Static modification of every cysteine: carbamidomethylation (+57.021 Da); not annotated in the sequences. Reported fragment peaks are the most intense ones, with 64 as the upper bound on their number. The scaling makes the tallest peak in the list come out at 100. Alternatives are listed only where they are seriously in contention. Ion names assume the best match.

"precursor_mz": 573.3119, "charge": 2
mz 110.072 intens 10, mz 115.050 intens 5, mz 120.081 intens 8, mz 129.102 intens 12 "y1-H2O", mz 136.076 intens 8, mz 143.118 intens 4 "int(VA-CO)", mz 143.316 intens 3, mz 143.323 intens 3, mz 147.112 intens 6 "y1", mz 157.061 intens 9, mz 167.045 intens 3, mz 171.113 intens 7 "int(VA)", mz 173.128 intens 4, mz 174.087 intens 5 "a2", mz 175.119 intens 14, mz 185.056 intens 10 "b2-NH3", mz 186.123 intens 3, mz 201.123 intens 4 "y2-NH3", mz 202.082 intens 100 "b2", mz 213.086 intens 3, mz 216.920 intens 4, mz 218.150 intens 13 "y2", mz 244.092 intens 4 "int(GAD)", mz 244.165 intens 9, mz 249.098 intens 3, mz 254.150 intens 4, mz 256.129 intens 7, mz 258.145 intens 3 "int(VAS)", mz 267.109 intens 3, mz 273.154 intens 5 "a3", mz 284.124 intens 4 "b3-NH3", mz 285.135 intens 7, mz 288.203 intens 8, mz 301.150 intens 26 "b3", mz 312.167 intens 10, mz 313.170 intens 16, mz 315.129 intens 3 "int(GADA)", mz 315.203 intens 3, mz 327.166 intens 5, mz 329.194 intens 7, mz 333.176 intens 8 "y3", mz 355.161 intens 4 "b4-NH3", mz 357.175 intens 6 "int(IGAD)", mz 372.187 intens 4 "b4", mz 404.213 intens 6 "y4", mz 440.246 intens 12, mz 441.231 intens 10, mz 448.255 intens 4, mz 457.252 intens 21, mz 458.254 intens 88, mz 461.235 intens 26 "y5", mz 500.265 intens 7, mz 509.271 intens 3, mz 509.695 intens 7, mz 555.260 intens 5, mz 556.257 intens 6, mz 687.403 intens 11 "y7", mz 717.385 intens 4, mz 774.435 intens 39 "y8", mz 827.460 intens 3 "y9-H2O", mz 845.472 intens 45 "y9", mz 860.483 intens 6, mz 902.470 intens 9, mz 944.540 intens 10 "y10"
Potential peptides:
1) SNVASIIGADAK (0.99)
Formula: C48H84N14O18 | Precursor error: +0.4 ppm | Share of listed intensity explained: 52% | Backbone bonds with an ion: 9 of 11 | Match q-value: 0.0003 | Observed mass: 1144.609 Da | Residues the ladder does not order: S1-N2

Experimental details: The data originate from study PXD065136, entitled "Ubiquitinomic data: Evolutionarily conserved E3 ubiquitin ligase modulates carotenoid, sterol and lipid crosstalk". Source species: Phaffia rhodozyma. Experimental condition: strain: CBS 6938; material: cells; time: 12 h culture; extract: K-ε-GG ubiquitin remnant peptide enrichment. Enzymatic digestion was performed using trypsin. Spectra were acquired by HCD fragmentation; the instrument was Q Exactive HF-X.